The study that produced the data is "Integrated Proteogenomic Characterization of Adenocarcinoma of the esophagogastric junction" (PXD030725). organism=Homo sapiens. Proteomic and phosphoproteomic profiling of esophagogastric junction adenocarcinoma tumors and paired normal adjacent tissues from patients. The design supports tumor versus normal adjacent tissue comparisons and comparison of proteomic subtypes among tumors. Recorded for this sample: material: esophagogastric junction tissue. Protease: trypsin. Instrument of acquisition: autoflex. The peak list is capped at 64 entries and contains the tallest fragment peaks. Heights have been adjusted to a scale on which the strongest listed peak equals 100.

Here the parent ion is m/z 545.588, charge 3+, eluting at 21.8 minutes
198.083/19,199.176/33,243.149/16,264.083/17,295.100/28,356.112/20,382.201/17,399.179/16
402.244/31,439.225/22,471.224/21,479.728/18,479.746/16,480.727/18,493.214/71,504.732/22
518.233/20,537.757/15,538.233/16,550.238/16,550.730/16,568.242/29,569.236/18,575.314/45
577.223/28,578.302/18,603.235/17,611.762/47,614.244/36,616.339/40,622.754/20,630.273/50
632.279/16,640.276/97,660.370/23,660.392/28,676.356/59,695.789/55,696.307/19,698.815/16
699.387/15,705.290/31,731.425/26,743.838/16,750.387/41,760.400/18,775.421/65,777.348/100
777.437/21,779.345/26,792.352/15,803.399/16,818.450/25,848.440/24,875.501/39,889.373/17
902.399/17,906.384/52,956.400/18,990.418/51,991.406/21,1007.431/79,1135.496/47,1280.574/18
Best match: ILEGSGATEFHC[+57.0215]SAR
Estimated confidence: very high
Modified residues: carbamidomethylation on C12
Monoisotopic mass: 1633.7519 Da
Backbone bonds with an ion: 8 of 14
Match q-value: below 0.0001
Species: Homo sapiens
Neutral mass: 1633.742 Da
Annotation: [(493.214, "y4"), (630.273, "y5"), (777.348, "y6"), (906.384, "y7"), (1007.431, "y8"), (1135.496, "y10"), (568.242, "y10++"), (611.762, "y11++"), (640.276, "y12++"), (889.373, "y7-NH3"), (990.418, "y8-NH3"), (695.789, "y13-H2O++"), (199.176, "a2")]